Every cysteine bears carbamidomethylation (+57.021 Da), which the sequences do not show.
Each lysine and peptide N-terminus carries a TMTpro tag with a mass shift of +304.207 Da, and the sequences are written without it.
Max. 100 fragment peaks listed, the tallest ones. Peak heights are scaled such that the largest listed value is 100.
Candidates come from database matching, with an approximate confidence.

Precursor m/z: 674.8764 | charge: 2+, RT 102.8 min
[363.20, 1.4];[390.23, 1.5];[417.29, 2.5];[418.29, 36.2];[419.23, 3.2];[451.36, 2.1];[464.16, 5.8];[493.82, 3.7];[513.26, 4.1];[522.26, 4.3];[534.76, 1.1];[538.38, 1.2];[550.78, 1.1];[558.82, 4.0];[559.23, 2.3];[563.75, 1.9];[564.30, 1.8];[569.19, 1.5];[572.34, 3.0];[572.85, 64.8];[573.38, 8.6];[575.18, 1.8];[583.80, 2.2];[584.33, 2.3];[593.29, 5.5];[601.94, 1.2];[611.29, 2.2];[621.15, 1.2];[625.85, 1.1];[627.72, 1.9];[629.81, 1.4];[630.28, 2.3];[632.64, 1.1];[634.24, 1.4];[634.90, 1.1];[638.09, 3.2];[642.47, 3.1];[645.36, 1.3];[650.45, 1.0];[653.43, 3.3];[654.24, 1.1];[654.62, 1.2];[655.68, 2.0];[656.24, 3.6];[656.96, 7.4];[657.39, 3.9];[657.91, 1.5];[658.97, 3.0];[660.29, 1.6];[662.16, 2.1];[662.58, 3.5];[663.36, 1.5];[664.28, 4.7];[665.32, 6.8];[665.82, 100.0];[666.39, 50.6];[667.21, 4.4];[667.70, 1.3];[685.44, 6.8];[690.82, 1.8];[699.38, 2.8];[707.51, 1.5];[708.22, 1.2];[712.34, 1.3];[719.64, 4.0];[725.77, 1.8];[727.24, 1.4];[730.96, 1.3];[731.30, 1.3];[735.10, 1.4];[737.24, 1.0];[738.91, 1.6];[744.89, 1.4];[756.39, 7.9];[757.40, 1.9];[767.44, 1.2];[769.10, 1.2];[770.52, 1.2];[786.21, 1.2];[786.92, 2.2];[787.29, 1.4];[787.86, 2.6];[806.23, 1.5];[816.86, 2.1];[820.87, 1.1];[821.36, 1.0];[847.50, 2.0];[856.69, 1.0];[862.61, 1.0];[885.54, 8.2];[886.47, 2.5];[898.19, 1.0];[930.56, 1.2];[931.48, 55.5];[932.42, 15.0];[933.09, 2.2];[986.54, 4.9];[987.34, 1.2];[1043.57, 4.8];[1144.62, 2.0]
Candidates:
- IPGIAETGTW	confident
PTMs: only the fixed ones; Chemical formula: C56[13C]7H98N12[15N]2O18; Calculated monoisotopic mass: 1347.7359 Da; Error: +1.7 ppm; Intensity explained: 49%; From protein: VWFA domain-containing protein (LOC715292, F6Q2F7); Position in protein: 601-610; Protein's organism: Macaca mulatta; Peptide ends: one end was not made by the enzyme; Stretches of unproven order: P2-G3
Peak annotations: b1 = 418.29, b1 M+1 = 419.23, y4 = 464.16, b3 = 572.34, y5 = 593.29, a4 = 657.39, y6 = 664.28, prec-H2O++ = 665.82, b4 = 685.44, b5 = 756.39, b5 M+1 = 757.40, b6 = 885.54, b6 M+1 = 886.47, y9 = 931.48, y9 M+1 = 932.42, b7 = 986.54, b7 M+1 = 987.34, b8 = 1043.57, b9 = 1144.62

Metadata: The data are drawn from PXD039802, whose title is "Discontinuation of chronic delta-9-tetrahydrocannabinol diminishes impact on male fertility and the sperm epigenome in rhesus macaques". Organism(s): Macaca mulatta. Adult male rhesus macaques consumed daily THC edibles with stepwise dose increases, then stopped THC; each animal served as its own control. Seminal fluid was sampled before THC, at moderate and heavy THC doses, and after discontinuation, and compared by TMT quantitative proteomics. Recorded for this sample: run type: fraction series; material: seminal fluid; mixed conditions: pre-THC, moderate THC, heavy THC and post-discontinuation samples plus pooled reference. Proteins were subjected to digestion with trypsin. The spectra were recorded on Orbitrap Fusion. Low-resolution MS/MS; allow 0.5 m/z on fragment masses.